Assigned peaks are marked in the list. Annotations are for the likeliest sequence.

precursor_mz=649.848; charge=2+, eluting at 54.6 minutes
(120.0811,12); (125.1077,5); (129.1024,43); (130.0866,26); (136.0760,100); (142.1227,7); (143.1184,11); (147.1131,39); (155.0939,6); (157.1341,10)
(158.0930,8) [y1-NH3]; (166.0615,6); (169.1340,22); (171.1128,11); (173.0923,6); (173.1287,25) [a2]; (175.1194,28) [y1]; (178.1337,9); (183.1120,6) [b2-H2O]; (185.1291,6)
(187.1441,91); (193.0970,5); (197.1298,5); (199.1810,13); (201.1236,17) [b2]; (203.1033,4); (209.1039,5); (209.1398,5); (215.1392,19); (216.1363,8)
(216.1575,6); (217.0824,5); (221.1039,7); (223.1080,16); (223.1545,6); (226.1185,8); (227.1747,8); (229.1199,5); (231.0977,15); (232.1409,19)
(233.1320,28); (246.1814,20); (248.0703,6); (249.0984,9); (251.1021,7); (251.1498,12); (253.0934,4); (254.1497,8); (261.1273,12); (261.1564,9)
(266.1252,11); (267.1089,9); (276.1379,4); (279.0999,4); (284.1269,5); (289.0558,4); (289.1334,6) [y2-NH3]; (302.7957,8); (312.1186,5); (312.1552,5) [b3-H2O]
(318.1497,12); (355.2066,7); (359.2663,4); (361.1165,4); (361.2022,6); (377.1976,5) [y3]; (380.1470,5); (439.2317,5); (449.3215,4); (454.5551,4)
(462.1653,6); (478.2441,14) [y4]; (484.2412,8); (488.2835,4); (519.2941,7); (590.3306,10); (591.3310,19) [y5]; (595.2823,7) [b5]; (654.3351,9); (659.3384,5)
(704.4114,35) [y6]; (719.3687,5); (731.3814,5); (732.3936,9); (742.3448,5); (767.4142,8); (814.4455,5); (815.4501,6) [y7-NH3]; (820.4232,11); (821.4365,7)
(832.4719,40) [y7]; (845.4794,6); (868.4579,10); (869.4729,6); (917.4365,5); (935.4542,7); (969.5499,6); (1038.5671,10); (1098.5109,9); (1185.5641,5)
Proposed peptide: LSEHQLLTAMR
Match confidence: high
Other contenders: none in contention
PTMs: none | Monoisotopic mass: 1297.6813 Da | Explained intensity: 19% | Cleavages seen: 7 of 10 | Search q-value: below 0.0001 | Protein's organism: Proteus mirabilis | Order taken from the database: L1-S2, E3-H4, A9-M10
Looks chimeric with: LSYDTEAC(cam)IVK/2 at m/z 649.82, with y1 147.1131, y2 246.1814, y3 359.2663, y4 519.2941, y5 590.3306, y7 820.4232, y8 935.4542, y9 1098.5109

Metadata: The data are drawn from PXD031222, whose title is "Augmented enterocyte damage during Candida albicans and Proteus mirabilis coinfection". The study covers Candida albicans and Proteus mirabilis HI4320. Sample details: strain: HI4320; medium: KBM cell culture medium; treatment: none (unconditioned medium); time: 5 h. The proteins were cleaved with trypsin. Instrument | Q Exactive HF.